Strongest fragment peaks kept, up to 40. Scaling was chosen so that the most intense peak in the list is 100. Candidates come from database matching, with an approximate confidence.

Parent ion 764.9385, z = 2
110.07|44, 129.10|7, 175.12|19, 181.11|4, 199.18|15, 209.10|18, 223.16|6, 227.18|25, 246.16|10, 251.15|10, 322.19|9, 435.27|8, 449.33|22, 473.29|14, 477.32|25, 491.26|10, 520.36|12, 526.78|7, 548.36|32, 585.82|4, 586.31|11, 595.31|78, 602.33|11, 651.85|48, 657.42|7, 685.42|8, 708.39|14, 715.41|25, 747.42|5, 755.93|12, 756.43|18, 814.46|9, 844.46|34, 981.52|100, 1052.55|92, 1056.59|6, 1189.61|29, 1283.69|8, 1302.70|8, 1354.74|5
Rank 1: LLLHAHEIENLAR (confidence 99%)
Mods: none | Chemical formula: C68H113N21O19 | Error: +6.7 ppm | Bonds covered: 12 of 12 | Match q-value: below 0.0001 | Source protein: SsrA-binding protein (smpB, Q72DV1) | Protein's organism: Nitratidesulfovibrio vulgaris
Annotated peaks:
110.07|44 imm(H), 129.10|7 n/a, 175.12|19 y(1), 181.11|4 int HA-CO, 199.18|15 a(2), 209.10|18 int HA, 223.16|6 int LH-CO, 227.18|25 b(2), 246.16|10 y(2), 251.15|10 int LH, 322.19|9 int LHA, 435.27|8 int LLHA, 449.33|22 a(4), 473.29|14 y(4), 477.32|25 b(4), 491.26|10 y(8) 2+, 520.36|12 a(5), 526.78|7 y(9) 2+, 548.36|32 b(5), 585.82|4 b(10) 2+, 586.31|11 y(10)-H2O 2+, 595.31|78 y(10) 2+, 602.33|11 y(5), 651.85|48 y(11) 2+, 657.42|7 a(6), 685.42|8 b(6), 708.39|14 y(12) 2+, 715.41|25 y(6), 747.42|5 n/a, 755.93|12 parent-H2O 2+, 756.43|18 parent-NH3 2+, 814.46|9 b(7), 844.46|34 y(7), 981.52|100 y(8), 1052.55|92 y(9), 1056.59|6 b(9), 1189.61|29 y(10), 1283.69|8 n/a, 1302.70|8 y(11), 1354.74|5 b(12)

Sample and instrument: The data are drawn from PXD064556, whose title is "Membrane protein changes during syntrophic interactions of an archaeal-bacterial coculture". Species listed for the study: Nitratidesulfovibrio vulgaris str. Hildenborough and Methanococcus maripaludis S2. Conditions of this sample: material: whole cells; medium: CCMA medium, anaerobic, 37 °C; time: stationary phase. The peptides come from proteins digested with trypsin. MS instrument: Orbitrap Exploris 480 | fragmentation: HCD.